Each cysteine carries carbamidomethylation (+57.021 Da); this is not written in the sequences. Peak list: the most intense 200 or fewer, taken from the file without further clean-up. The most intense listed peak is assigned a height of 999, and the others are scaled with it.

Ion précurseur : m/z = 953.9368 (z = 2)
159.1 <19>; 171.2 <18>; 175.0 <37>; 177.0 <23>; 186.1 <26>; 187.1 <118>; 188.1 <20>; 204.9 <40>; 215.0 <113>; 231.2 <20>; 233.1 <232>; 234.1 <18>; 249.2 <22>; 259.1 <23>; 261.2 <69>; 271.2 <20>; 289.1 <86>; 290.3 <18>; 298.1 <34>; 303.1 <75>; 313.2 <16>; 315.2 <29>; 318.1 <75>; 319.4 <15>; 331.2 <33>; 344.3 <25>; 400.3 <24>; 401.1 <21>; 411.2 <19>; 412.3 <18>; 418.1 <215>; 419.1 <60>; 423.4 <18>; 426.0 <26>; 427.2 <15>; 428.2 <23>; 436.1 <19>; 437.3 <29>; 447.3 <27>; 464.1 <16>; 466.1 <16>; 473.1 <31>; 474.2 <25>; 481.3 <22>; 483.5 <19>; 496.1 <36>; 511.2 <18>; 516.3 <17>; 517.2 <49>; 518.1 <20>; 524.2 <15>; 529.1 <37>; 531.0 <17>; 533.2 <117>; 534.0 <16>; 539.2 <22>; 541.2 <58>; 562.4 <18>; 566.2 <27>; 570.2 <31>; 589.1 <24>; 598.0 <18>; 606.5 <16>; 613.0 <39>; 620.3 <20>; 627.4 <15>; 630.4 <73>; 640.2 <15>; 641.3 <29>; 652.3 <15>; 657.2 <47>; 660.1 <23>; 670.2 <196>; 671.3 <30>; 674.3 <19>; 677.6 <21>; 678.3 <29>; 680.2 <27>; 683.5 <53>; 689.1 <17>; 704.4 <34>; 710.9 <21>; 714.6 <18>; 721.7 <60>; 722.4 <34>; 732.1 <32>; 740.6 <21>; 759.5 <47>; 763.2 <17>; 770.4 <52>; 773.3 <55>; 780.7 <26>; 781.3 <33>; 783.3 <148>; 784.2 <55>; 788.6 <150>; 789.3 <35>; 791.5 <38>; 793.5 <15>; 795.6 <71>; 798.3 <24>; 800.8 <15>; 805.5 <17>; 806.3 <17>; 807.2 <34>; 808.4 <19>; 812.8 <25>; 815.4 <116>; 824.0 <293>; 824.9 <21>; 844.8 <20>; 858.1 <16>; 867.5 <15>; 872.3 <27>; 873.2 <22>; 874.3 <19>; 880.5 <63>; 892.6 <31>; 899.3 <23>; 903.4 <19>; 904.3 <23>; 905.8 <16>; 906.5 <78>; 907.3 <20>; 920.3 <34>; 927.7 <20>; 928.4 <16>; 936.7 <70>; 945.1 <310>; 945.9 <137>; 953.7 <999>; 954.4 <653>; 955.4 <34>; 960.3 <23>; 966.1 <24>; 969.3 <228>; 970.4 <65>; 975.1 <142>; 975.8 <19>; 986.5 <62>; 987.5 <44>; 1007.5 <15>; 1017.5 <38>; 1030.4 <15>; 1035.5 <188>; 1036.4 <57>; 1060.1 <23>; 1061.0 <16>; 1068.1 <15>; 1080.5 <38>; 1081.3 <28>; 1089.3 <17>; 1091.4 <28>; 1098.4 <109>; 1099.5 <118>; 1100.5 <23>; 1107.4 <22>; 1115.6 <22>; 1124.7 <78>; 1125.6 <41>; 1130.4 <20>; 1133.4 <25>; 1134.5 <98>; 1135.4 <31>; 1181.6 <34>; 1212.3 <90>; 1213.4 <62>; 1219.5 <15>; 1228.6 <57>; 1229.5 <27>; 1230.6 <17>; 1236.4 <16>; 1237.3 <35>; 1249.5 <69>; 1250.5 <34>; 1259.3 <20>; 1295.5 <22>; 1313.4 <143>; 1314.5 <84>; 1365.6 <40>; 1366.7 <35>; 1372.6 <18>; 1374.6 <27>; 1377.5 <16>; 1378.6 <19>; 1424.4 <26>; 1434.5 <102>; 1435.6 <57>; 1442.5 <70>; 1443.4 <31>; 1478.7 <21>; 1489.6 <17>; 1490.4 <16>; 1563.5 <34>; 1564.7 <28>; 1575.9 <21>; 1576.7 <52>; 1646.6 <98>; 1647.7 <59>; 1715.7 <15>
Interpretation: FIGFETNEWLHDENR
How sure: 0.99
Alternatives: none found
Mods: none | Precursor error: -2.9 ppm | Matched intensity: 32% | Species: Filifactor alocis
Fragment matches:
  175.0 y1+
  289.1 y2+
  418.1 y3+
  533.2 y4+
  670.2 y5+
  783.3 y6+
  969.3 y7+
  1098.4 y8+
  1212.3 y9+
  1313.4 y10+
  657.2 y10++
  1442.5 y11+
  1646.6 y13+
  824.0 y13++
  880.5 y14++
  261.2 b2+
  318.1 b3+
  1374.6 b11+
  1489.6 b12+
  1295.5 y10-H2O+
  920.3 b8-H2O+
  1107.4 b9-NH3+
  1219.5 b10-H2O+
  1715.7 b14-NH3+
  233.1 a2+
  566.2 a5+
  781.3 a7+
  945.1 prec-H2O++
  159.1 Imm-W
  419.1 y3+ iso1
  671.3 y5+ iso1
  784.2 y6+ iso1
  970.4 y7+ iso1
  1213.4 y9+ iso1
  1314.5 y10+ iso1
  1443.4 y11+ iso1
  1490.4 b12+ iso1
  1647.7 y13+ iso1

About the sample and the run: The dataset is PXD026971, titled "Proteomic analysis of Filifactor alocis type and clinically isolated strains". Organism of origin: Filifactor alocis. Experimental condition: material: cells; medium: fastidious anaerobe agar; time: 3 days; extract: tryptic digest (PreOmics iST). The proteins were cleaved with trypsin. Run on Orbitrap Fusion, fragmented with HCD. Fragments were measured at unit resolution, so match them within 0.5 m/z.